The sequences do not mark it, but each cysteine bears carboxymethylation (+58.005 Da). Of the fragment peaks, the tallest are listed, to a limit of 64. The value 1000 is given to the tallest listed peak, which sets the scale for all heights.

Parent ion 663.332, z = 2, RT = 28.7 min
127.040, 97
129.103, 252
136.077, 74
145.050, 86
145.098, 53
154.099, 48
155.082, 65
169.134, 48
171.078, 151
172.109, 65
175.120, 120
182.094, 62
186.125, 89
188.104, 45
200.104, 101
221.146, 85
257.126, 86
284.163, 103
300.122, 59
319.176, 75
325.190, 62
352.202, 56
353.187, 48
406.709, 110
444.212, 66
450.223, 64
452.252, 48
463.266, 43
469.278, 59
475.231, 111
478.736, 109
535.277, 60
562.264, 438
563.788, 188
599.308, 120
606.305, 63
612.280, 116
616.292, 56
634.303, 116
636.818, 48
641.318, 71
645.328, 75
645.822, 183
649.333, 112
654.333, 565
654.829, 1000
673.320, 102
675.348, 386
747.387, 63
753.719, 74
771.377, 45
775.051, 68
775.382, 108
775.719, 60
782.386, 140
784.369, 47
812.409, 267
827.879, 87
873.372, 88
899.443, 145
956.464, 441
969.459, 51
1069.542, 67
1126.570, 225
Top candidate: QAGLGSHLSGNER 0.99
Mods: none
Chemical formula: C53H88N20O20
Monoisotopic mass: 1324.6484 Da
Share of listed intensity explained: 61%
Peaks accounted for:
a2: 172.11
y1: 175.12
b2-H2O: 182.09
b2: 200.10
b3: 257.13
b4-H2O: 352.20
b4-NH3: 353.19
y7^2+: 406.71
y8^2+: 450.22
y4: 475.23
y9^2+: 478.74
y10^2+: 535.28
y5: 562.26
y11^2+: 563.79
y12^2+: 599.31
b7-NH3: 634.30
parent-H2O^2+: 654.33
parent-NH3^2+: 654.83
y6: 675.35
b8-NH3: 747.39
y7: 812.41
y8: 899.44
y9: 956.46
y10: 1069.54
y11: 1126.57

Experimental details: Sample organism: Sus scrofa. Sample details: material: small intestinal submucosa; treatment: decellularized (commercial). The protease here was trypsin. Acquisition instrument: Orbitrap Fusion.